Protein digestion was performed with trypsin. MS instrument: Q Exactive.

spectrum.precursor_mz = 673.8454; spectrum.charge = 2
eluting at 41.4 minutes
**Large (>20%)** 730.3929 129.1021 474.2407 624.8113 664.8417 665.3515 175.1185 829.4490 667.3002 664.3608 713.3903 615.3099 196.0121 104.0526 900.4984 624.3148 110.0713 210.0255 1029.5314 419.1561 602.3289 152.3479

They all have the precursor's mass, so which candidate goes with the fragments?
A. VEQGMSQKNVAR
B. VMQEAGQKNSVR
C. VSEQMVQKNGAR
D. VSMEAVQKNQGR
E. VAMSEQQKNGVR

Answer: D
b and y ions that find a matching peak: 2 for A, 2 for B, 2 for C, 8 for D and 3 for E.

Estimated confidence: confident, 99%
Ions assigned: 175.1185: y1; 474.2407: y4; 602.3289: y5; 730.3929: y6; 829.4490: y7; 900.4984: y8; 1029.5314: y9; 624.3148: y11²⁺; 615.3099: y11-H2O²⁺; 664.8417: precursor-H2O²⁺; 419.1561: int(SMEA); 104.0526: imm. M; 624.8113: y11²⁺ 13C